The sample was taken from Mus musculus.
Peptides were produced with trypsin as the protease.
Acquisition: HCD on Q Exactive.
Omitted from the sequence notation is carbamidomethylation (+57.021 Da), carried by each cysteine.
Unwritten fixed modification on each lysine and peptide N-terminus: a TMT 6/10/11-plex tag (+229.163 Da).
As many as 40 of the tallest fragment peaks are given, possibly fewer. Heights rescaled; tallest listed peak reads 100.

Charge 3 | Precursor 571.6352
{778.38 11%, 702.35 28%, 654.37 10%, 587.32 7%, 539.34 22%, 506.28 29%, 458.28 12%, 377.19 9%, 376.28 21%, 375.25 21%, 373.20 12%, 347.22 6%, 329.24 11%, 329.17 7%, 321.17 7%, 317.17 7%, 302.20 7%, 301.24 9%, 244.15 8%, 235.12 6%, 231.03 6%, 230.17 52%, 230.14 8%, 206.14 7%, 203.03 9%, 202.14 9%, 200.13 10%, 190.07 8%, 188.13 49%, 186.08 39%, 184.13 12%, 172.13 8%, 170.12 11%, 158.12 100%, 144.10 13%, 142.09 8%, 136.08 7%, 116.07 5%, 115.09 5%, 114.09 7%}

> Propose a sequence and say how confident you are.
VEEDSNRDYK (firm)

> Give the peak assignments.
{"376.28": "y1", "539.34": "y2", "654.37": "y3", "506.28": "y6²⁺", "329.24": "b1", "458.28": "b2", "587.32": "b3", "702.35": "b4", "301.24": "a1", "136.08": "imm. Y", "230.17": "whole tag"}

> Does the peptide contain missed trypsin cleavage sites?
The sequence shows 1: after R7.

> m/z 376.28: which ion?
The peak at m/z 376.28 is assigned to y1, which represents the last residue (K), charge 1+.

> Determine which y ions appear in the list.
y1, y2, y3 and y6.